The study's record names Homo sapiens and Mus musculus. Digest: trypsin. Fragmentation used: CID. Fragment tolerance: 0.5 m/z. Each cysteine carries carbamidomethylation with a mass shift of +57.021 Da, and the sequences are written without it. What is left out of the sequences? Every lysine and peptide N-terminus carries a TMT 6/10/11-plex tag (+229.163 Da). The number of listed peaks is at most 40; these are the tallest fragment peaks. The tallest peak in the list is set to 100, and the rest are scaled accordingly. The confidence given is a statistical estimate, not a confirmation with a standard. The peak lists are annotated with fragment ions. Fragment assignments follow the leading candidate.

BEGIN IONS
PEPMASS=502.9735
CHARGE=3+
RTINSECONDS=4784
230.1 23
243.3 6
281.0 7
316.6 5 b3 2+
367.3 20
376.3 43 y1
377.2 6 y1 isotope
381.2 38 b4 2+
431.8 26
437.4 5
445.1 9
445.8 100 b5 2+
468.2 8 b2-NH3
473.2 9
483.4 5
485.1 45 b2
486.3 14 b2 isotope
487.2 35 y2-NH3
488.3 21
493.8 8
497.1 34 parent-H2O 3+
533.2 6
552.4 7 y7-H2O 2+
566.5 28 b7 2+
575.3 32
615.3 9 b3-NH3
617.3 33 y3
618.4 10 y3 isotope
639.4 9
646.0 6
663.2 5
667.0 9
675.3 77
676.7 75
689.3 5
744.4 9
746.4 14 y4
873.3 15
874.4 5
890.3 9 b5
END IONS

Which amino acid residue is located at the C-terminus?
Lysine (K).

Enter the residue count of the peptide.
8 amino acid residues.

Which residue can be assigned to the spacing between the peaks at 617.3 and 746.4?
They sit 129.1 apart, and that matches glutamate (E) (residue mass 129.0).

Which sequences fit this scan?
RVFEEIQK
ID confidence: 0.99